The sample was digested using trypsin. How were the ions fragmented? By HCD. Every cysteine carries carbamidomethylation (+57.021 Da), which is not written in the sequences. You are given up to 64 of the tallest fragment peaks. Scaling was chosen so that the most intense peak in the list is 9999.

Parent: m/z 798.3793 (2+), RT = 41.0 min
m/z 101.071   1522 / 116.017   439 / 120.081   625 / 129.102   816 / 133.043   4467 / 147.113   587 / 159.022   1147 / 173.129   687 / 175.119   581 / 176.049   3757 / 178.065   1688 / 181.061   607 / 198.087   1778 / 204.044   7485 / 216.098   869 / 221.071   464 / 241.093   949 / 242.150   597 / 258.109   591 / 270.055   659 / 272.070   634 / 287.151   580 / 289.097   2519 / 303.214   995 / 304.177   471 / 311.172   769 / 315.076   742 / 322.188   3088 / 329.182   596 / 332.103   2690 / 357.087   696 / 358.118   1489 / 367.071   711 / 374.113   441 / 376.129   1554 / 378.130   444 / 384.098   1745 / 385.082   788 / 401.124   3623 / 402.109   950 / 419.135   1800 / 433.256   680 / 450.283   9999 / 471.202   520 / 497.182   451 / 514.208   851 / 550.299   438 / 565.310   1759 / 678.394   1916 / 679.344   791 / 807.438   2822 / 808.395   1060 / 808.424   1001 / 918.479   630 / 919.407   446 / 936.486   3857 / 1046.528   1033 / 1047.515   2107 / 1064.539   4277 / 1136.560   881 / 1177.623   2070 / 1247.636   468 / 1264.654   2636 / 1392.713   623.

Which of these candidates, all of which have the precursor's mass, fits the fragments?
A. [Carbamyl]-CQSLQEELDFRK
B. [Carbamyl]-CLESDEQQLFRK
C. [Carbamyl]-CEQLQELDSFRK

A, i.e. [Carbamyl]-CQSLQEELDFRK.

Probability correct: 99%
Interpreted peaks: {"147.113": "y1", "303.214": "y2", "450.283": "y3", "565.310": "y4", "678.394": "y5", "807.438": "y6", "936.486": "y7", "1064.539": "y8", "1177.623": "y9", "1264.654": "y10", "1392.713": "y11", "204.044": "b1", "332.103": "b2", "419.135": "b3", "129.102": "y1-H2O", "433.256": "y3-NH3", "1046.528": "y8-H2O", "1047.515": "y8-NH3", "1247.636": "y10-NH3", "315.076": "b2-NH3", "401.124": "b3-H2O", "402.109": "b3-NH3", "514.208": "b4-H2O", "176.049": "a1", "198.087": "int QS-H2O", "216.098": "int QS", "242.150": "int LQ", "258.109": "int QE", "304.177": "int FR", "311.172": "int QSL-H2O", "329.182": "int QSL", "101.071": "imm. Q", "120.081": "imm. F", "133.043": "imm. C(cam)"}